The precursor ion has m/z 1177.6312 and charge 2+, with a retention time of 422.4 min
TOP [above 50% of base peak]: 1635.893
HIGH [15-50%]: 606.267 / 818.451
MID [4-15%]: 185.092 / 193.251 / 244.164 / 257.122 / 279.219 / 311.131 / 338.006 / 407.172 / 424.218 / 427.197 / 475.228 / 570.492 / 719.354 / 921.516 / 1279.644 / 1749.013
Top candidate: MFQQALPPEVIQMIIEELPK, 60%
Neutral mass: 2353.248 Da
Marked peaks: [(244.164, "y2"), (257.122, "int(QQ)"), (407.172, "b3"), (475.228, "int(FQQA)"), (606.267, "b5"), (719.354, "b6"), (818.451, "y14 2+"), (1635.893, "y14")]

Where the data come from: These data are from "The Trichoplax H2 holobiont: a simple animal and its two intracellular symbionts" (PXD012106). Organism: Trichoplax sp. H2. The sample: material: whole animals. Peptides were produced with trypsin as the protease. MS2 spectra: HCD, acquired on Q Exactive.